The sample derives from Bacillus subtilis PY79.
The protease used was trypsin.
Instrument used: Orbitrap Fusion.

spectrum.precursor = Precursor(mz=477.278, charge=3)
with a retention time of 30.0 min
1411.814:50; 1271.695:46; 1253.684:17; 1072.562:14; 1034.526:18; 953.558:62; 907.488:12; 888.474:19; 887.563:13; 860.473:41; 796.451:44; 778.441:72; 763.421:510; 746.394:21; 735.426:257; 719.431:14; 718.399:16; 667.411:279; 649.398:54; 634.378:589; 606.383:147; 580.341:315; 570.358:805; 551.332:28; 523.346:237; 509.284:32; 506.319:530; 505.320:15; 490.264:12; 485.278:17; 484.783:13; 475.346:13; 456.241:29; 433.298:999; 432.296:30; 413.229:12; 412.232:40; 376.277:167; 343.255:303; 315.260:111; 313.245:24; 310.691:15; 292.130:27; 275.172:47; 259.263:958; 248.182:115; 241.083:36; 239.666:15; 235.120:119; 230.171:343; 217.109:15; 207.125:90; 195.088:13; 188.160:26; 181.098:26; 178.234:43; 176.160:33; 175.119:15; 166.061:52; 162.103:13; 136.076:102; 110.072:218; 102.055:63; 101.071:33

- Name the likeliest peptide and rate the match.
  {"[TMT6plex]-LYQEPHGK[TMT6plex]": "99%"}

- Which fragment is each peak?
  101.071  imm(Q)
102.055  imm(E)
110.072  imm(H)
136.076  imm(Y)
195.088  internal HG
207.125  internal PH-CO
230.171  tag ion
235.120  internal PH
292.130  internal YQ
315.260  a(1)
343.255  b(1)
376.277  y(1)
433.298  y(2)
490.264  b(6)-H2O²⁺
506.319  b(2)
570.358  y(3)
606.383  a(3)
634.378  b(3)
649.398  y(4)-H2O
667.411  y(4)
735.426  a(4)
746.394  b(4)-NH3
763.421  b(4)
778.441  y(5)-H2O
796.451  y(5)
860.473  b(5)
907.488  y(6)-NH3